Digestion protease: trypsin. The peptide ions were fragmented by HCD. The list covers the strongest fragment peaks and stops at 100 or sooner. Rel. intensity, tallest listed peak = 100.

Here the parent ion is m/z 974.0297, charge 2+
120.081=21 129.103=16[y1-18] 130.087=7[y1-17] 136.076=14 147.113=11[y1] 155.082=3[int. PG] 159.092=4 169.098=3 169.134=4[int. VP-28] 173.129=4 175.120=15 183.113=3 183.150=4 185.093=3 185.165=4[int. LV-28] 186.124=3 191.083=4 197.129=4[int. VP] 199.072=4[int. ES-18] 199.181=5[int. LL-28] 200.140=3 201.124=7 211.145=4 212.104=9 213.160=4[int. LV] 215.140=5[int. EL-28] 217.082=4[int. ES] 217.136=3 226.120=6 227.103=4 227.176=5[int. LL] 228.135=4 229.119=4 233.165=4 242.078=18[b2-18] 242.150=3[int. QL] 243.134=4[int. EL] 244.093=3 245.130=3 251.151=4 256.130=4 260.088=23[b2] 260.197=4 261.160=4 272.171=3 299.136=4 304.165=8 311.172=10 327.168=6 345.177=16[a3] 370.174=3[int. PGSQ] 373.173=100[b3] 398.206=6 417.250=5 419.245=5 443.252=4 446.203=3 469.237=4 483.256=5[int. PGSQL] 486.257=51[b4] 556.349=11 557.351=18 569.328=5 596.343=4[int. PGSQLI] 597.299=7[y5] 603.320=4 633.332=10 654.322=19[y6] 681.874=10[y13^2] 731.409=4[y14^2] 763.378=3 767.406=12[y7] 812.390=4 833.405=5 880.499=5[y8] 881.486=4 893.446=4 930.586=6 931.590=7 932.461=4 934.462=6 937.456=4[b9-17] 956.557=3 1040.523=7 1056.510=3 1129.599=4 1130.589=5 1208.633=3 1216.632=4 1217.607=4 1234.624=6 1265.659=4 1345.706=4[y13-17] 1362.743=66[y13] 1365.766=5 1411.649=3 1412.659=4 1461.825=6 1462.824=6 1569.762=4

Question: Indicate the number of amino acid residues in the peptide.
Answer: The peptide is 18 residues long.

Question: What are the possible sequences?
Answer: [Carbamyl]-SELLVPGSQLILGPHESK, very strong, 99%

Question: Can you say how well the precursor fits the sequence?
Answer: Error -1.3 ppm vs. calculated m/z 974.0309.